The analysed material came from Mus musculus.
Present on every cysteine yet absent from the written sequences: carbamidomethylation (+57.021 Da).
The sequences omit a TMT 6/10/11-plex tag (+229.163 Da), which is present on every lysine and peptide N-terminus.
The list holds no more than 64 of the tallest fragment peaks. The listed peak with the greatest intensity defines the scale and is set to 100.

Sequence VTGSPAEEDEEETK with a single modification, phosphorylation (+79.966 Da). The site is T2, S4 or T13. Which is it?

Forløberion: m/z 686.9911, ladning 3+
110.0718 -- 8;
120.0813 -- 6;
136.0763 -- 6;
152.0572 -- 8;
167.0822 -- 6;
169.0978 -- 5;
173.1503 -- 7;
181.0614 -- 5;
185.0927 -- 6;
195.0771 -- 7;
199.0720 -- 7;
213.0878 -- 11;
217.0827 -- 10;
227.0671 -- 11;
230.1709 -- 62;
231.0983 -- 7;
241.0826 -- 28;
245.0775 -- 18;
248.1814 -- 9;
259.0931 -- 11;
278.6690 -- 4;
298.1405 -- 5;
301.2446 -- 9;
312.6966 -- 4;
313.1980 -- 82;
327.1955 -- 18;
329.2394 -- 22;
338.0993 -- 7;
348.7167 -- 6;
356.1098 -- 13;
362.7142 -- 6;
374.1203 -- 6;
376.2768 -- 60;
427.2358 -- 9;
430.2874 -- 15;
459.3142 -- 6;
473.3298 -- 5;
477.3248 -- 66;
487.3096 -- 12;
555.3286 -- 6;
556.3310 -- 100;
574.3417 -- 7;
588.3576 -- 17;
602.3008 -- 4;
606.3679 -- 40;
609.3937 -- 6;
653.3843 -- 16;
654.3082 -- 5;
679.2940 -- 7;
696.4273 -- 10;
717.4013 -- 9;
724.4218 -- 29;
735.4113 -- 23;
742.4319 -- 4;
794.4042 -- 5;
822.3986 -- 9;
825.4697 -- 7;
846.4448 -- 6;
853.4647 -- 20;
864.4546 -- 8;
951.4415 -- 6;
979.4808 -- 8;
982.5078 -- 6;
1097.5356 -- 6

The modified site is S4, giving VTGS(ph)PAEEDEEETK. Evidence: b2+ at 430.2874 and b3+ at 487.3096. Fits S4. Does not fit T2. The signal assigned to y2+ at 477.3248, y3+ at 606.3679 and y4+ at 735.4113 is compatible with S4 and not with T13.

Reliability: 0.99
Assigned peaks: 169.0978 internal PA, 213.0878 internal ET-H2O, 217.0827 internal ED-CO, 227.0671 internal ED-H2O, 230.1709 intact tag, 231.0983 internal ET, 241.0826 internal EE-H2O, 245.0775 internal ED, 259.0931 internal EE, 298.1405 internal PAE, 301.2446 a1+, 329.2394 b1+, 356.1098 internal EED-H2O, 374.1203 internal EED, 376.2768 y1+, 430.2874 b2+, 459.3142 a3+, 477.3248 y2+, 487.3096 b3+, 556.3310 b4-H3PO4+, 588.3576 y3-H2O+, 606.3679 y3+, 653.3843 b5-H3PO4+, 654.3082 b4+, 717.4013 y4-H2O+, 724.4218 b6-H3PO4+, 735.4113 y4+, 794.4042 a6+, 822.3986 b6+, 846.4448 y5-H2O+, 853.4647 b7-H3PO4+, 864.4546 y5+, 951.4415 b7+, 979.4808 y6+, 982.5078 b8-H3PO4+, 1097.5356 b9-H3PO4+